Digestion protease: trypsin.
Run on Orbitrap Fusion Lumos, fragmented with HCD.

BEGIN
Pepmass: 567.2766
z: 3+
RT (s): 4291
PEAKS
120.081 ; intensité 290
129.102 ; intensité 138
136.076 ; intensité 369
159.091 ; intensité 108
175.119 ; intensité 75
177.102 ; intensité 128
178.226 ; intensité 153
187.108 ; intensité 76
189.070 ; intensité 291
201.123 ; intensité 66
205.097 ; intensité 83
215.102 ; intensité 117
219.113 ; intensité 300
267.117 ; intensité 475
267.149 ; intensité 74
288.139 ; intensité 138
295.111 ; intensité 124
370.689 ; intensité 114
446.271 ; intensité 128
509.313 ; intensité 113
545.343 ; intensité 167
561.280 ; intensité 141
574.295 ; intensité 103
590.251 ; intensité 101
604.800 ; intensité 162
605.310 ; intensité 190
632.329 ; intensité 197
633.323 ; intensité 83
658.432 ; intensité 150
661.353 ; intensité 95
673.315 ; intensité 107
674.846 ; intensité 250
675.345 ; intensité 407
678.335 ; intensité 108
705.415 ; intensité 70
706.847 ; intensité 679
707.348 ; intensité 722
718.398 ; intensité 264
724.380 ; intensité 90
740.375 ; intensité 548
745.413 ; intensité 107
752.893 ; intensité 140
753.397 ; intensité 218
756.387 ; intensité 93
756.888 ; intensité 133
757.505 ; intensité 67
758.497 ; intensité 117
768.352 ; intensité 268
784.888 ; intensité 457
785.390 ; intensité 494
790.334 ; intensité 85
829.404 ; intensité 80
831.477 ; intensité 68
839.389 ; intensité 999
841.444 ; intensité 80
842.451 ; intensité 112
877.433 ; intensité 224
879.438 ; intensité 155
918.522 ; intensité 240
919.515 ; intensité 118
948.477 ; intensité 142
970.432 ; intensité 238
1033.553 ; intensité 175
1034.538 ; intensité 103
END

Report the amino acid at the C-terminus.
R = arginine.

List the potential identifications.
MGVGFM[+15.9949]LAHPYGFTR
Certainty: 0.99
Next best: none

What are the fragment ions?
120.081 is Imm-F, 136.076 is Imm-Y, 175.119 is y1, 189.070 is b2, 288.139 is b3, 370.689 is y6^2, 561.280 is precursor-H2O^3, 604.800 is y10^2, 674.846 is y12-CH4SO^2, 675.345 is y12-CH4SO^2 iso1, 678.335 is y11^2, 706.847 is y12^2, 707.348 is y12^2 iso1, 724.380 is y13-CH4SO^2, 740.375 is y6, 752.893 is y14-CH4SO^2, 753.397 is y14-CH4SO^2 iso1, 756.387 is y13^2, 756.888 is y13^2 iso1, 784.888 is y14^2, 785.390 is y14^2 iso1, 877.433 is y7, 948.477 is y8

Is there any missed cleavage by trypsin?
Count: 0.

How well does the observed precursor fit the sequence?
The calculated m/z equals 567.2743; accordingly, the error equals +4.1 ppm.

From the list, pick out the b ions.
b2 and b3.

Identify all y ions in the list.
y1, y6, y7, y8, y10, y11, y12, y13 and y14.